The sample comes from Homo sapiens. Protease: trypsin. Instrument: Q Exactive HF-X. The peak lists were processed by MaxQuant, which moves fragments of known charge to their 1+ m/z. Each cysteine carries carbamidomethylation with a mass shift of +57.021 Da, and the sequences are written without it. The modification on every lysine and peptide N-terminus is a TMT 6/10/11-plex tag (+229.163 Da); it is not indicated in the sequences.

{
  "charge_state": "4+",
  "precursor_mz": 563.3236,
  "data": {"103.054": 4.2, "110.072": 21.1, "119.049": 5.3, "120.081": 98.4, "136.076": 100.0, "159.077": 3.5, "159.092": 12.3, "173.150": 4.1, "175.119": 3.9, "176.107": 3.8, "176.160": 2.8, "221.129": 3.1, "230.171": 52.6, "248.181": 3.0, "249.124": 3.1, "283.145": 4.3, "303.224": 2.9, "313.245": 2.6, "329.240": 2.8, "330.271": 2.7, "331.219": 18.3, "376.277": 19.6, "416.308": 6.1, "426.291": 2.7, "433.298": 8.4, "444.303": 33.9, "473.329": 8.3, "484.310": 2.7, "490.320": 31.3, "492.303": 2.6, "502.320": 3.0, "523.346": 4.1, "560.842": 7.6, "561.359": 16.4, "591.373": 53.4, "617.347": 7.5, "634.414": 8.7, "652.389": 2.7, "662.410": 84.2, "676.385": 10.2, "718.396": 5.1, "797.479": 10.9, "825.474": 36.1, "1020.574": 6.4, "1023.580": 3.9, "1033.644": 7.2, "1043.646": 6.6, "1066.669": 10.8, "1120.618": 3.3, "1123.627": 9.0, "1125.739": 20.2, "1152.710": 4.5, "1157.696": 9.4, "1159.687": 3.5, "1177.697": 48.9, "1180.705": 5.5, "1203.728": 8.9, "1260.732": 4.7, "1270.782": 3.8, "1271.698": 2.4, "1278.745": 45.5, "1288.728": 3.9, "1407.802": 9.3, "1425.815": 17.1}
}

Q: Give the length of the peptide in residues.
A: Residues: 15.

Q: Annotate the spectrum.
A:
| m/z | ion |
|---|---|
| 136.08 | imm Y |
| 120.08 | imm F |
| 662.41 | b_4 |
| 591.37 | b_3 |
| 230.17 | tag ion |
| 1177.70 | y_8 |
| 1278.75 | y_9 |
| 825.47 | b_5 |
| 444.30 | b_2 |
| 490.32 | y_3 |
| 376.28 | y_1 |
| 331.22 | b_1 |
| 1425.82 | y_10 |
| 561.36 | y_4 |
| 797.48 | a_5 |
| 676.39 | y_5 |
| 1407.80 | y_10-H2O |
| 634.41 | a_4 |
| 433.30 | y_2 |
| 560.84 | y_7++ |
| 617.35 | internal GSKD |
| 1033.64 | y_6 |
| 416.31 | a_2 |
| 1260.73 | y_9-H2O |
| 159.08 | internal TG |
| 1159.69 | y_8-H2O |
| 221.13 | internal FT-CO |
| 249.12 | internal FT |
| 502.32 | internal GSK |
| 303.22 | a_1 |
| 484.31 | internal GSK-H2O |
| 426.29 | b_2-H2O |

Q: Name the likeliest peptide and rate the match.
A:
- TIFAYFTGSKDAGGK, probability 0.99

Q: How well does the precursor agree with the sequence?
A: The error is -0.5 ppm relative to the theoretical m/z of 563.3239.

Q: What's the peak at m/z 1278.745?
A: The annotation at m/z 1278.745 is y_9, which stands for the last 9 residues (TGSKDAGGK), charge 1+.

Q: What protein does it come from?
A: Thioredoxin domain-containing protein 17 (TXNDC17, Q9BRA2), residues 26 to 40.